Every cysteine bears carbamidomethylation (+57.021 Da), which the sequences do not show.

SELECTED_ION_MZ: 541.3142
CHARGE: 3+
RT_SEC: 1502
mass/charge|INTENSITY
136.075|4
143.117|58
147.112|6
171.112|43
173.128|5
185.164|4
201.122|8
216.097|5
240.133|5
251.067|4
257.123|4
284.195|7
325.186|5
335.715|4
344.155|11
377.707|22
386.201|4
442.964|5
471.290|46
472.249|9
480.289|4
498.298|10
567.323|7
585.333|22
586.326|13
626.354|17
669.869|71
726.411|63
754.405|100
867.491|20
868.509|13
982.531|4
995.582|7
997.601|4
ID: AVISGAQKLPADGPAVK
Chance of being right: 0.99
Other contenders: nothing close
Calculated monoisotopic mass: 1620.9199 Da; Precursor mass error: +0.5 ppm; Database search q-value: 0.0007; Protein: DNA-binding protein HupB (hup, Q9ZHC5); Protein's organism: Mycolicibacterium smegmatis; Observed mass: 1620.921 Da
Peak identities: {"143.117": "a2", "147.112": "y1", "171.112": "b2", "173.128": "IS-CO internal", "201.122": "IS internal", "216.097": "SGA internal", "257.123": "GAQ internal", "284.195": "b3", "325.186": "GPAV internal", "344.155": "SGAQ internal", "377.707": "y8++", "471.290": "y5", "498.298": "y10++", "626.354": "y13++", "669.869": "y14++", "726.411": "y15++", "754.405": "y8", "867.491": "y9", "995.582": "y10"}

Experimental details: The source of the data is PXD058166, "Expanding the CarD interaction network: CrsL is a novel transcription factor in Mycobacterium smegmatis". This sample is of Mycolicibacterium smegmatis origin. Digestion protease: trypsin. Run on Orbitrap Fusion Lumos, fragmented with HCD.